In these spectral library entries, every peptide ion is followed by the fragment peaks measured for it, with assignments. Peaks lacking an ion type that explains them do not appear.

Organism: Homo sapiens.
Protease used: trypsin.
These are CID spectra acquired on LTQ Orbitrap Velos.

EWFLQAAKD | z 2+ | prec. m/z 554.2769
298.117 172 b2-H2O
333.175 214 y3
396.715 193 y7(2+)
404.213 825 y4
445.186 999 b3-H2O
478.752 200 b8-H2O(2+)
487.759 132 b8(2+)
515.243 175 y5-NH3
532.272 853 y5
545.757 361 precursor-NH3(2+)
558.270 335 b4-H2O
645.356 534 y6
686.325 276 b5-H2O
704.334 111 b5
757.355 941 b6-H2O
792.423 504 y7
828.401 784 b7-H2O
846.412 402 b7
956.497 145 b8-H2O
P(correct): 0.99

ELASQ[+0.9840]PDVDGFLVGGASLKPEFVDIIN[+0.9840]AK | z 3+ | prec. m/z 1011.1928
512.241 34 b5-H2O
530.249 25 b5
559.343 13 y5
830.457 37 y16(2+)
879.979 32 y17(2+)
930.482 10 y27(3+)
936.524 26 y18(2+)
1038.572 55 y20(2+)
1096.089 72 y21(2+)
1145.628 31 y22(2+)
1146.133 50 y22(2+) isotope
1146.613 55 y10
1203.132 22 y23(2+)
1242.650 28 y24-H2O(2+)
1251.665 999 y24(2+)
1274.701 11 y11
1307.677 27 y25-NH3(2+)
1316.181 58 y25(2+)
1359.712 73 y26(2+)
1360.202 159 y26(2+) isotope
1395.223 38 y27(2+)
1395.717 88 y27(2+) isotope
P(correct): 0.95